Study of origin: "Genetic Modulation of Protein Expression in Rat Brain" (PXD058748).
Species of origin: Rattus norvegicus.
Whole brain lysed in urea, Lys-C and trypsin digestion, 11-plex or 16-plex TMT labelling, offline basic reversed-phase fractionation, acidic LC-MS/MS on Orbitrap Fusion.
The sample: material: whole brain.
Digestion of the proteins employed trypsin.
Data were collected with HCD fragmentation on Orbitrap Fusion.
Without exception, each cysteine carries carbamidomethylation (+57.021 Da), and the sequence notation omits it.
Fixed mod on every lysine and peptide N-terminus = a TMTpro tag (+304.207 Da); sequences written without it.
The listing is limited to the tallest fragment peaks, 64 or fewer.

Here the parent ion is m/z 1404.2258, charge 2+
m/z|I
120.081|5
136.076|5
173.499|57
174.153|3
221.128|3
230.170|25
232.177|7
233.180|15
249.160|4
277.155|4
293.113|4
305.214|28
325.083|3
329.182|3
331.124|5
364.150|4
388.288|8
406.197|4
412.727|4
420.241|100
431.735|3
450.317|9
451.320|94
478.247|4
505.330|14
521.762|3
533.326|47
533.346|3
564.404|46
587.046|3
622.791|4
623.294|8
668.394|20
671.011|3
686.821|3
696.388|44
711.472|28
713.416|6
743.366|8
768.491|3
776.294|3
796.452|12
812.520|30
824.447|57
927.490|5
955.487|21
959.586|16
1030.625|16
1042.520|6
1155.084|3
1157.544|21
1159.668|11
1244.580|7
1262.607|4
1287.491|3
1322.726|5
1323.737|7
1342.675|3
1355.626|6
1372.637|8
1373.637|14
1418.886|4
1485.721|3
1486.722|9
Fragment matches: 420.241 is b1+, 451.320 is y1+, 824.447 is b4+, 533.326 is b2+, 564.404 is y2+, 696.388 is b3+, 812.520 is y4+, 711.472 is y3+, 305.214 is cleaved tag, 955.487 is b5+, 1157.544 is b7+, 668.394 is a3+, 959.586 is y5+, 1030.625 is y6+, 505.330 is a2+, 796.452 is a4+, 1159.668 is y7+, 1372.637 is b9+, 1244.580 is b8+, 1323.737 is y8+ isotope, 1042.520 is b6+, 120.081 is imm F, 136.076 is imm Y, 927.490 is a5+, 1322.726 is y8+, 331.124 is int. DSQ, 406.197 is int. LYE, 364.150 is int. YEA, 249.160 is int. LY-CO, 293.113 is int. YE, 277.155 is int. LY, 1485.721 is b10+, 329.182 is int. SQL
Best match: DLYQMSDSQLYEAFTFLK [confident, 99%]
Modifications: only the fixed ones
Molecular formula: C117[13C]14H197N23[15N]4O38S
Theoretical neutral mass: 2806.4385 Da
Precursor error: -0.5 ppm
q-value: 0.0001
Protein's organism: Rattus norvegicus